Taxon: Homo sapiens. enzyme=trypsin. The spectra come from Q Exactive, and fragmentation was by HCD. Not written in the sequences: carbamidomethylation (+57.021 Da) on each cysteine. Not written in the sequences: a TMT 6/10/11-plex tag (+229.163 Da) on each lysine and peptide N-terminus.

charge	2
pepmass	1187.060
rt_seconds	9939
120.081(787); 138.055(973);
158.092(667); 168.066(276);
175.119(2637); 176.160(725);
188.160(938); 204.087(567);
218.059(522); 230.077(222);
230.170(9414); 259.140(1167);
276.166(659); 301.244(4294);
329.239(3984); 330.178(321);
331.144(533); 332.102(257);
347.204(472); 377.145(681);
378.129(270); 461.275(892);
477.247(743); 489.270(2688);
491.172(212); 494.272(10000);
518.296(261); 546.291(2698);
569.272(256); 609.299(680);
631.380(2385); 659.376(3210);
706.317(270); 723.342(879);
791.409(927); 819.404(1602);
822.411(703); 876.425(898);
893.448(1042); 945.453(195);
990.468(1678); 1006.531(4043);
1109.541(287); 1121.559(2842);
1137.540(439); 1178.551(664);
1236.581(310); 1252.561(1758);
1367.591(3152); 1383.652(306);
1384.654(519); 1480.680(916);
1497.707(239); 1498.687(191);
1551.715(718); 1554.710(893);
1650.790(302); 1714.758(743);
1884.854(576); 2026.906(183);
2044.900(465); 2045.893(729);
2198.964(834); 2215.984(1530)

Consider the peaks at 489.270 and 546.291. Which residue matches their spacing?
A gap of 57.021 fits glycine (G), residue mass 57.021.

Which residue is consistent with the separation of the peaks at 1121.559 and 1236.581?
A residue mass of 115.027, that of aspartate (D), matches the observed gap of 115.022.

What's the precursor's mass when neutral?
The neutral mass is 2372.105 Da, from (m/z − 1.00728) × 2.

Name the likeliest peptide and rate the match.
* VCGLCGNFDDIAVNDFATR, probability 0.99

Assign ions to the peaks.
120.081 F immonium; 158.092 y1-NH3; 175.119 y1; 218.059 int(CG); 230.077 int(ND); 230.170 whole tag; 259.140 y2-NH3; 276.166 y2; 301.244 a1; 329.239 b1; 330.178 y3-NH3; 331.144 int(CGL); 332.102 int(CGN); 347.204 y3; 377.145 int(NFD); 378.129 int(FDD); 461.275 a2; 477.247 y4-NH3; 489.270 b2; 491.172 int(CGLC); 494.272 y4; 518.296 a3; 546.291 b3; 609.299 y5; 631.380 a4; 659.376 b4; 706.317 y6-NH3; 723.342 y6; 791.409 a5; 819.404 b5; 822.411 y7; 876.425 b6; 893.448 y8; 990.468 b7; 1006.531 y9; 1109.541 a8; 1121.559 y10; 1137.540 b8; 1178.551 prec-NH3^2+; 1236.581 y11; 1252.561 b9; 1367.591 b10; 1383.652 y12; 1480.680 b11; 1497.707 y13; 1551.715 b12; 1554.710 y14; 1650.790 b13; 1714.758 y15; 1884.854 y17; 2026.906 b16; 2044.900 y18; 2045.893 y18 isotope

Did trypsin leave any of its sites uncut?
The peptide contains none.